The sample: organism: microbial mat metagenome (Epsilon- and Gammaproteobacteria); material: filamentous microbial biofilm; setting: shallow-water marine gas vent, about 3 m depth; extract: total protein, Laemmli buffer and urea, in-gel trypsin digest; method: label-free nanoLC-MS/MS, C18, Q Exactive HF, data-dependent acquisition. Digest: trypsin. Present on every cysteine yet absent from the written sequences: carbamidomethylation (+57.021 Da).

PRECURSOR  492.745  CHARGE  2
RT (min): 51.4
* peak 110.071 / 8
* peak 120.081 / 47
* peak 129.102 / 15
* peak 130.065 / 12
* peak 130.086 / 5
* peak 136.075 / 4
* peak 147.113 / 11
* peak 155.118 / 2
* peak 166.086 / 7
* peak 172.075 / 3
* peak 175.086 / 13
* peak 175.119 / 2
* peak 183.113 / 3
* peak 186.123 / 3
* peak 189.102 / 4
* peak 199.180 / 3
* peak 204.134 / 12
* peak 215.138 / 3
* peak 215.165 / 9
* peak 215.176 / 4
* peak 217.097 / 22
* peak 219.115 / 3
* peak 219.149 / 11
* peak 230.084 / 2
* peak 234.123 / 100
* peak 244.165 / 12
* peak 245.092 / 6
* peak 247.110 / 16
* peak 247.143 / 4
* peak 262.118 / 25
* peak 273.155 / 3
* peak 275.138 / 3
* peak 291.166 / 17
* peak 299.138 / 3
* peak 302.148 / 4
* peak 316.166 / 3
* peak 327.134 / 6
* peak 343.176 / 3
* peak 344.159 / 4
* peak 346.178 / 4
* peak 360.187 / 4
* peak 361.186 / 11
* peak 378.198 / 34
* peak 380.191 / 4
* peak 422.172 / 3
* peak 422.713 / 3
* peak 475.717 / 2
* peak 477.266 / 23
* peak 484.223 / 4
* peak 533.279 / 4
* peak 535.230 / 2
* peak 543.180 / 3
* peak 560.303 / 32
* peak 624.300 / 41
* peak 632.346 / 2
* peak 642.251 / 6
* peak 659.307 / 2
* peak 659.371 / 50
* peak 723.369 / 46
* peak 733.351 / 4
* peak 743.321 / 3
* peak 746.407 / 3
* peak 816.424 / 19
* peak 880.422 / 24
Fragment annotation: y1 147.113, y2 204.134, y3 291.166, y4 378.198, y5 477.266, y6 624.300, y7 723.369, b2 262.118, b3 361.186, y1-H2O 129.102, y1-NH3 130.086, y2-H2O 186.123, y3-H2O 273.155, y4-H2O 360.187, y6-CH4SO 560.303, y7-CH4SO 659.371, b2-NH3 245.092, b3-H2O 343.176, b3-NH3 344.159, a2 234.123, internal-VM(+15.99)-CO 219.115, internal-FV-CO 219.149, internal-VM(+15.99) 247.110, internal-FV 247.143, internal-VM(+15.99)V 346.178, immonium F 120.081
Potential peptides:
1. NFVM(+15.99)VSSGK (99%)
Share of listed intensity explained: 71%
Bond coverage: 7 of 8